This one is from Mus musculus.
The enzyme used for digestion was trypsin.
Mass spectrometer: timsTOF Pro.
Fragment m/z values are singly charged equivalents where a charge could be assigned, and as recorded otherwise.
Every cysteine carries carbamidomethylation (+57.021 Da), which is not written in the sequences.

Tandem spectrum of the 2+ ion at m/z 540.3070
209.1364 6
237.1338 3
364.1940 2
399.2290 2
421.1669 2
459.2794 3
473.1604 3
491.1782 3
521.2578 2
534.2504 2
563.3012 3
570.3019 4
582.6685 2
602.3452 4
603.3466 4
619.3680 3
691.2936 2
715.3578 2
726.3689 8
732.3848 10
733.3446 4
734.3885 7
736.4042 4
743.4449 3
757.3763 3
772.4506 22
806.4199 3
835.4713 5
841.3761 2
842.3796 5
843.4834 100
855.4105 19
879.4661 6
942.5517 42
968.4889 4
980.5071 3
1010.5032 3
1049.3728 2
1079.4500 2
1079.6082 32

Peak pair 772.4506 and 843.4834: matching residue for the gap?
The residue mass of alanine (A) is 71.0371, which matches the gap of 71.0328.

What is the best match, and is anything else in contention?
HVAGLWAAVR
Certainty: 0.99

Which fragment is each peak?
y5 = 602.3452, y7 = 772.4506, y8 = 843.4834, y9 = 942.5517, b2 = 237.1338, b8 = 806.4199, y4-17 = 399.2290, a2 = 209.1364, parent = 1079.6082